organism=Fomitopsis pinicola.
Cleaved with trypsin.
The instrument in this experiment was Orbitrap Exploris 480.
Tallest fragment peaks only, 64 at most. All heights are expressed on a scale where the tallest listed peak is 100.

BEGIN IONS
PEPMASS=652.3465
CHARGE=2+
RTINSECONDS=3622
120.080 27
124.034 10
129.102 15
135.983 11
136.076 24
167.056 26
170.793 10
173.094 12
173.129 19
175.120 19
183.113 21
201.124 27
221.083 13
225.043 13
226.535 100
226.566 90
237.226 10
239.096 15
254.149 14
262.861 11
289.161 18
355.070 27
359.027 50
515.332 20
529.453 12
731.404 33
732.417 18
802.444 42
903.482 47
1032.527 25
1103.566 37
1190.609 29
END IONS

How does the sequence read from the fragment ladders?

The 2+ precursor ion, m/z 652.3465, has neutral mass 1302.678 Da.

Here is the y series, read from the C-terminus and starting from water plus a proton (19.018):
y1 175.120: +156.102 = R
y 289.161: +114.041 = possibly N, or G + G
y 515.332: +226.171 = possibly L/I + L/I
y 731.404: +216.072 = a gap (could be D + T, or E + S, in either order)
y 802.444: +71.040 = A
y 903.482: +101.038 = T
y 1032.527: +129.045 = E
y 1103.566: +71.039 = A
y 1190.609: +87.043 = S
From the last y ion to the intact peptide (MH+): 113.08 = L/I

Combined: LSAETA<216.072><226.171><114.041>R. These steps give only the mass of each gap. Read L as L or I.

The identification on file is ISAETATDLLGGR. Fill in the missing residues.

TD accounts for the 216.072 gap (calc. 216.075).
LL accounts for the 226.171 gap (calc. 226.168).
GG accounts for the 114.041 gap (calc. 114.043).
The whole peptide comes to 1302.678 Da, against 1302.678 measured.

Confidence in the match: 0.99
Interpreted peaks: 173.094 -> internal TA; 173.129 -> a2; 175.120 -> y1; 183.113 -> b2-H2O; 201.124 -> b2; 254.149 -> b3-H2O; 289.161 -> y3; 515.332 -> y5; 731.404 -> y7; 802.444 -> y8; 903.482 -> y9; 1032.527 -> y10; 1103.566 -> y11; 1190.609 -> y12